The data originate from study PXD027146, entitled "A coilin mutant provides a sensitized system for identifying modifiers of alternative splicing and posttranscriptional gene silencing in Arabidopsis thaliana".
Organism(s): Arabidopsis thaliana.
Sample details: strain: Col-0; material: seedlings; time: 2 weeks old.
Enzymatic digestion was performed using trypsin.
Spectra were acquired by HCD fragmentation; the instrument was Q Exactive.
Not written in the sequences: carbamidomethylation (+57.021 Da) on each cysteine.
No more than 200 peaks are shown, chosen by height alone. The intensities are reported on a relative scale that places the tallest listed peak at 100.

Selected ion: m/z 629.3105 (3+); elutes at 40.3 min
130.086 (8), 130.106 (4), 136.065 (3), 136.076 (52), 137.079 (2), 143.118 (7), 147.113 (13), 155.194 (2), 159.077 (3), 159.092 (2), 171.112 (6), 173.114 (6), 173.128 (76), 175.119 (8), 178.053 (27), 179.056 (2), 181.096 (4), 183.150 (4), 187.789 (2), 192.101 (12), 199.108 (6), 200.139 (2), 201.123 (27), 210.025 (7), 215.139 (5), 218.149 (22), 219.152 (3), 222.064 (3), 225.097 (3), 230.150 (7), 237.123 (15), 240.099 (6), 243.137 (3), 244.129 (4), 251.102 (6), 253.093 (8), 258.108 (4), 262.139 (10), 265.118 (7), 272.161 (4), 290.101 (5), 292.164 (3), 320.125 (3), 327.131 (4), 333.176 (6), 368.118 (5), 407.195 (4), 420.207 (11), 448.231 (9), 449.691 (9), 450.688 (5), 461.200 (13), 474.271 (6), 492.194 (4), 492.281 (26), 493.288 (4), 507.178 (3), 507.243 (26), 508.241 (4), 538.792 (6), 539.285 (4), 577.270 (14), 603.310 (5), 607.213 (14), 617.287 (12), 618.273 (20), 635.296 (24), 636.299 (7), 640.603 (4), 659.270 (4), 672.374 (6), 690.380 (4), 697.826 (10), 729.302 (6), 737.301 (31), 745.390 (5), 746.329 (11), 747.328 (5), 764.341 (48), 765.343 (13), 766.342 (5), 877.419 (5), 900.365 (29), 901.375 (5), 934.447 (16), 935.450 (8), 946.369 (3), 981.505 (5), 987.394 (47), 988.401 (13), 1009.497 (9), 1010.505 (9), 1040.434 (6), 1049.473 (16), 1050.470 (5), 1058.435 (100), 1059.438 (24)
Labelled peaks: y1+ +K (147.11); y2+ +A (218.15); y3+ +D (333.18); y4+ +S (420.21); y5+ +S (507.24); y6+ +Q (635.30); y7+ +E (764.34); y8+ +L (877.42); y9+ +G (934.45); y10+ +D (1049.47); y13++ +PTF (697.83); b2+ +YT (265.12); b4+ +KV (492.28); b6+ +PT (690.38); b9+ +FDG (1009.50); y1-NH3+ (130.09); y2-H2O+ (200.14); y2-NH3+ (201.12); y6-H2O+ (617.29); y6-NH3+ (618.27); y7-H2O+ (746.33); b4-H2O+ (474.27); b6-H2O+ (672.37); a2+ (237.12); a9+ (981.51); int(GL-CO) (143.12); int(GL) (171.11); int(PT-H2O) (181.10); int(PT) (199.11); int(TK) (230.15); int(EQ-H2O) (240.10); int(EQ) (258.11); int(FDG) (320.13); int(PTFD) (461.20); immonium Y (136.08); immonium Y 13C (137.08); y2+ 13C (219.15); b4+ 13C (493.29); y5+ 13C (508.24); y6+ 13C (636.30); y7-H2O+ 13C (747.33); y7+ 13C (765.34); y7+ 13C2 (766.34); y9+ 13C (935.45); b9+ 13C (1010.51); y10+ 13C (1050.47)
Peptide: YTKVPTFDGLEQSSDAK
Estimated confidence: 99%
Other possibilities: none close
Molecular formula: C83H128N20O30
Monoisotopic mass: 1884.9105 Da
Mass error: -0.5 ppm
Cleavages seen: 13 of 16
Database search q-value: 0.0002
Measured neutral mass: 1884.910 Da